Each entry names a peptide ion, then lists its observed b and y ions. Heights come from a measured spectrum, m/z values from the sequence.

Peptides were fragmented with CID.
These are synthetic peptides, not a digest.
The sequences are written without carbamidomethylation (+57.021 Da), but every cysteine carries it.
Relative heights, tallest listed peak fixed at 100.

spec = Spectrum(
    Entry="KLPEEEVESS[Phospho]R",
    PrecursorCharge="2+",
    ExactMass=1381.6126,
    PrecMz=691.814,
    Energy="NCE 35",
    msms={242.186: (17, "b2"), 339.239: (2, "b3"), 393.655: (2, "y6++"), 413.221: (2, "b7++"), 429.149: (12, "y3"), 458.176: (3, "y7++"), 468.282: (8, "b4"), 477.743: (3, "b8++"), 521.259: (2, "b9++"), 522.698: (100, "y8++"), 558.192: (10, "y4"), 571.224: (56, "y9++"), 597.324: (17, "b5"), 627.766: (39, "y10++"), 657.260: (11, "y5"), 726.367: (7, "b6"), 786.303: (7, "y6"), 825.435: (8, "b7"), 915.346: (7, "y7"), 954.478: (8, "b8"), 1041.510: (2, "b9"), 1044.388: (33, "y8"), 1141.441: (62, "y9"), 1208.508: (2, "b10"), 1254.525: (7, "y10")}
)

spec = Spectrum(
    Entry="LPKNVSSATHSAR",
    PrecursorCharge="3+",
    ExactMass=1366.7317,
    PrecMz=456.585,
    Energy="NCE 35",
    msms={175.119: (4, "y1"), 211.144: (4, "b2"), 227.145: (7, "b4++"), 235.627: (26, "y4++"), 246.156: (4, "y2"), 276.679: (4, "b5++"), 286.151: (15, "y5++"), 321.670: (4, "y6++"), 333.188: (30, "y3"), 365.186: (7, "y7++"), 399.229: (11, "b8++"), 408.702: (30, "y8++"), 470.247: (30, "y4"), 518.283: (11, "b10++"), 552.350: (11, "b5"), 561.799: (19, "b11++"), 571.295: (22, "y5"), 579.305: (52, "y11++"), 597.317: (7, "b12++"), 627.831: (100, "y12++"), 639.382: (4, "b6"), 642.332: (4, "y6"), 797.452: (7, "b8"), 816.396: (4, "y8"), 898.499: (4, "b9")}
)

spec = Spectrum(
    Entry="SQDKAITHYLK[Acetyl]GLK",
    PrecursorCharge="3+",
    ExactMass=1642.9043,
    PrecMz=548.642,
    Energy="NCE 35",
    msms={216.098: (10, "b2"), 244.166: (3, "y4++"), 260.197: (3, "y2"), 317.218: (8, "y3"), 322.174: (1, "b6++"), 331.125: (8, "b3"), 372.698: (8, "b7++"), 382.239: (4, "y6++"), 441.227: (28, "b8++"), 450.769: (30, "y7++"), 459.220: (5, "b4"), 487.324: (14, "y4"), 501.293: (15, "y8++"), 522.759: (32, "b9++"), 530.257: (56, "b5"), 557.835: (4, "y9++"), 579.301: (8, "b10++"), 593.353: (29, "y10++"), 600.408: (35, "y5"), 643.341: (12, "b6"), 657.401: (19, "y11++"), 664.354: (16, "b11++"), 692.865: (19, "b12++"), 714.914: (100, "y12++"), 744.389: (15, "b7"), 749.407: (27, "b13++"), 763.471: (68, "y6"), 778.943: (42, "y13++"), 881.448: (4, "b8"), 900.530: (10, "y7"), 1001.578: (5, "y8"), 1114.662: (3, "y9")}
)

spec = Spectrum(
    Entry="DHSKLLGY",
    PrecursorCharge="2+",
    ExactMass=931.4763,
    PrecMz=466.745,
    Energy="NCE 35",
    msms={182.081: (31, "y1"), 239.103: (28, "y2"), 253.093: (100, "b2"), 297.186: (3, "y5++"), 340.125: (8, "b3"), 340.703: (2, "y6++"), 347.698: (9, "b6++"), 352.187: (9, "y3"), 376.208: (20, "b7++"), 409.232: (65, "y7++"), 581.304: (8, "b5"), 593.366: (13, "y5"), 680.398: (88, "y6"), 694.388: (27, "b6"), 751.410: (19, "b7")}
)

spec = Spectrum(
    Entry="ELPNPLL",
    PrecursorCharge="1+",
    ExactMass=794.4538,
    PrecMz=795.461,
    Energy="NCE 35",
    msms={342.239: (20, "y3"), 454.230: (4, "b4"), 553.334: (100, "y5"), 664.366: (11, "b6")}
)